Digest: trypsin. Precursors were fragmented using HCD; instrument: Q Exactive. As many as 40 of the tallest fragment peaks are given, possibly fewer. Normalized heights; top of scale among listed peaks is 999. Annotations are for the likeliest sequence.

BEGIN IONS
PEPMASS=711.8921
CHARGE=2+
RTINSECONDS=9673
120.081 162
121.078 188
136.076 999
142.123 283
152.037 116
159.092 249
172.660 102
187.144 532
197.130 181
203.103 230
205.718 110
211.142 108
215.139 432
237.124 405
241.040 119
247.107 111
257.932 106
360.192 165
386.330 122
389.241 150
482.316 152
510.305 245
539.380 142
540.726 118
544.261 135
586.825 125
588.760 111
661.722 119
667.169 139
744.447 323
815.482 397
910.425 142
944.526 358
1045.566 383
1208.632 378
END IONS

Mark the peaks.
y3 at 389.241, y6 at 744.447, y7 at 815.482, y8 at 944.526, y9 at 1045.566, y10 at 1208.632, b2 at 215.139, b2-H2O at 197.130, b3-H2O at 360.192, a2 at 187.144, imm(Y) at 136.076

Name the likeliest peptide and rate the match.
ITYTEAIEILEK
Chance of being right: 0.99

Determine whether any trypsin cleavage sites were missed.
There are none.